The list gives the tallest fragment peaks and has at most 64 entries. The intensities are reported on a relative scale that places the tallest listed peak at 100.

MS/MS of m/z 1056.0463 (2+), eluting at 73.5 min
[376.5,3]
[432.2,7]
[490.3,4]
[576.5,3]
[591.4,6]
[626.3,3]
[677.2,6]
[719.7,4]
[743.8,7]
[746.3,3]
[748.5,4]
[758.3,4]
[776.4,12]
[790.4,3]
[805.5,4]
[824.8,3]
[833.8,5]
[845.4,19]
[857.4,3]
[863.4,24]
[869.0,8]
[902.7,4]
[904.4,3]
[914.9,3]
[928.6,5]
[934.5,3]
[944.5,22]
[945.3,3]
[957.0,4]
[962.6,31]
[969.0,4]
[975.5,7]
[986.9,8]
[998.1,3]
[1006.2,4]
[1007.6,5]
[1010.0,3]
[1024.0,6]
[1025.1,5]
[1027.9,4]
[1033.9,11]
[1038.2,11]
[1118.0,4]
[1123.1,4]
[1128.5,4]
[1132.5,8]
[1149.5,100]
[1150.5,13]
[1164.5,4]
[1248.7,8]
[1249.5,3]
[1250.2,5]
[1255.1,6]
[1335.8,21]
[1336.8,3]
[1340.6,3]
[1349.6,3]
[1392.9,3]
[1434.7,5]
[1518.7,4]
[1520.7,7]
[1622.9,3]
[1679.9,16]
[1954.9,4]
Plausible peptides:
1) (+229.16)-SDGSTVSVPMMAQTNK(+229.16) (prob. 99%)
Modifications: a TMT 6/10/11-plex tag on the N-terminus and a TMT 6/10/11-plex tag on K16; Precursor mass error: -1.1 ppm; Intensity explained: 66%; From protein: Plasminogen activator inhibitor 1 (SERPINE1, P05121)
Fragment matches: y8 = 1149.5; b8 = 962.6; b7 = 863.4; b8-H2O = 944.5; y10 = 1335.8; b7-H2O = 845.4; y14 = 1679.9; y8 M+1 = 1150.5; b6 = 776.4; y8-NH3 = 1132.5; y9 = 1248.7; b2 = 432.2; b13 = 1520.7; b5 = 677.2; y3 = 591.4; y11 = 1434.7; b6-H2O = 758.3; y2 = 490.3; a6 = 748.5; y12-NH3 = 1518.7; a8 = 934.5; y5 = 790.4; y13 = 1622.9; y6-NH3 = 904.4; y9 M+1 = 1249.5; y10 M+1 = 1336.8

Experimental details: Origin (species): Homo sapiens. Digestion of the proteins employed trypsin. Mass spectrometer Orbitrap Fusion Lumos, fragmentation CID. Fragments were measured at unit resolution, so match them within 0.5 m/z.